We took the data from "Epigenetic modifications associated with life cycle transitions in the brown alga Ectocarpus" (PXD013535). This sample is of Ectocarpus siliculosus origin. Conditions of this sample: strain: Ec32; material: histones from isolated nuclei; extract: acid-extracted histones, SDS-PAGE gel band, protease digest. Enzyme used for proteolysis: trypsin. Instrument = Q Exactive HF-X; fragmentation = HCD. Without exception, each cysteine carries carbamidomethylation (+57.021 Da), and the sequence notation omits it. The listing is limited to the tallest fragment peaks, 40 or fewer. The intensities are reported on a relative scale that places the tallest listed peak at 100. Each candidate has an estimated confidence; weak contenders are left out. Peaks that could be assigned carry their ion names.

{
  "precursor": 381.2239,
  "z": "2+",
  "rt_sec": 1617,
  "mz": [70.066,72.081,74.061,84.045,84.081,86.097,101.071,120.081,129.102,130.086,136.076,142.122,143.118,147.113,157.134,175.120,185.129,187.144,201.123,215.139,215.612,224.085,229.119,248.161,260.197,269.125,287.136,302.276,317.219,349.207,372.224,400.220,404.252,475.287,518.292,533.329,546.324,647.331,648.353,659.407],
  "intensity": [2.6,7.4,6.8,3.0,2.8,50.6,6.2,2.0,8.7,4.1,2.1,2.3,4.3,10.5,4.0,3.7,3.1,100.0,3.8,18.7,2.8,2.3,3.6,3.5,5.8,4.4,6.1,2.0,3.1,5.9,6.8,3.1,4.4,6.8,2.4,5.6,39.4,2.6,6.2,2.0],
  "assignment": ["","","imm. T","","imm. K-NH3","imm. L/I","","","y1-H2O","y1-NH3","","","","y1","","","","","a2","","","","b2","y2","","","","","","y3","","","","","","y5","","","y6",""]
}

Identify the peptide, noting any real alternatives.
IDAITTK
Estimated probability: 98%
Apparently also in the isolation window: TLAASGIK [z=2] - b2 215.139, y2 260.197, y3 317.219, y4 404.252, y5 475.287, y6 546.324, y7 659.407